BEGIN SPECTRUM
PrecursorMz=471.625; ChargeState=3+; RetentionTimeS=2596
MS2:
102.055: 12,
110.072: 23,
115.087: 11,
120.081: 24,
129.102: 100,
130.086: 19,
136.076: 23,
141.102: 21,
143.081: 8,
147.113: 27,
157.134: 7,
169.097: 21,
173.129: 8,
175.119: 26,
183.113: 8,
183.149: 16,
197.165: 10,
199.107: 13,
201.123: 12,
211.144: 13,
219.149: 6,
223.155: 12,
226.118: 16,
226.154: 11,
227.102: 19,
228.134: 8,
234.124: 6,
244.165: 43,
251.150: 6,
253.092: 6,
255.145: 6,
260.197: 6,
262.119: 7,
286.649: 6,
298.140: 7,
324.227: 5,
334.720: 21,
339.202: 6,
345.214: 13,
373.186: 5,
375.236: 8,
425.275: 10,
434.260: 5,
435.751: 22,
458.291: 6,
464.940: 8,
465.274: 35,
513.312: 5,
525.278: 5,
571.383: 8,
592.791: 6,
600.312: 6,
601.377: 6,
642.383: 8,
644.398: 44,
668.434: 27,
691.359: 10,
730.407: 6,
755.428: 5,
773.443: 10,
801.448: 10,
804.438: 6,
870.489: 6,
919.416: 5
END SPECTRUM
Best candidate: KINFNKPLITPK, very strong, 99%
Chemical formula: C67H113N17O16
Matched intensity: 36%
Bond coverage: 5 of 11
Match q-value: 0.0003
Species: Mus musculus
Precursor neutral mass: 1411.853 Da
Order taken from the database: K1-K6
Ion assignments:
Imm-F: 120.08
y1-H2O: 129.10
y1-NH3: 130.09
y1: 147.11
y2-H2O: 226.15
y2: 244.17
internal-PLI: 324.23
y6++: 334.72
b3-NH3: 339.20
y3: 345.21
internal-PLIT: 425.28
y5: 571.38
b5-NH3: 600.31
y6: 668.43

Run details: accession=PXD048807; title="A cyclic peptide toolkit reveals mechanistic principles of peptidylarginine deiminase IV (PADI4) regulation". Sampled organism(s): Mus musculus. Recorded for this sample: strain: E14 mouse embryonic stem cells; material: cell lysate; genotype: stable expression of human PADI4; extract: cyclic peptide pull-down. Proteins were subjected to digestion with trypsin. Spectra were acquired by HCD fragmentation; the instrument was Q Exactive.